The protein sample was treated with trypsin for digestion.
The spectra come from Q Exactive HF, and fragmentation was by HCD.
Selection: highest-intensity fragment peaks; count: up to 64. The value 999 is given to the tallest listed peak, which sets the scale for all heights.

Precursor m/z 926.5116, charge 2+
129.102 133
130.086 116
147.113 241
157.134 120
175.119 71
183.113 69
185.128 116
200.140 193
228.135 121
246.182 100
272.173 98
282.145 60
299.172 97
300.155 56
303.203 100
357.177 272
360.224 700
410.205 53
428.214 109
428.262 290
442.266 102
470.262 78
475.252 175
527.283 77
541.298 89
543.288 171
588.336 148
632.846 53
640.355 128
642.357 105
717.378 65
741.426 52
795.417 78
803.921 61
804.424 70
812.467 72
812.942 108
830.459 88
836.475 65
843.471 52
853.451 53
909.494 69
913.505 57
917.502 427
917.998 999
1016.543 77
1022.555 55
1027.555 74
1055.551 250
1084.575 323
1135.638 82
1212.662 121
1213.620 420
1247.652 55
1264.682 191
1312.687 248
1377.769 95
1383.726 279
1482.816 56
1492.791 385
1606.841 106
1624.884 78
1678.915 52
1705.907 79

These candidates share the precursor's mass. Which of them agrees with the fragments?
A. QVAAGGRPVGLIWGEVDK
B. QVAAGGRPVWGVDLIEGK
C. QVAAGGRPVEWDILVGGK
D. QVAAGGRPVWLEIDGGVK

Answer: D
Tally of matched b and y ions: 12 for A, 14 for B, 14 for C and 27 for D.

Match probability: 99%
Peak annotations: 129.102 is y1-H2O, 130.086 is y1-NH3, 147.113 is y1, 200.140 is a2, 228.135 is b2, 246.182 is y2, 282.145 is b3-NH3, 299.172 is b3, 303.203 is y3, 360.224 is y4, 410.205 is b5-NH3, 475.252 is y5, 588.336 is y6, 632.846 is b12²⁺, 640.355 is b7, 717.378 is y7, 803.921 is b16²⁺, 804.424 is y16-NH3²⁺, 812.942 is y16²⁺, 830.459 is y8, 836.475 is b9, 853.451 is b17²⁺, 917.502 is prec-H2O²⁺, 917.998 is prec-NH3²⁺, 1016.543 is y9, 1022.555 is b10, 1135.638 is b11, 1212.662 is y11, 1247.652 is b12-NH3, 1264.682 is b12, 1377.769 is b13, 1482.816 is y14, 1492.791 is b14, 1606.841 is b16, 1624.884 is y16, 1705.907 is b17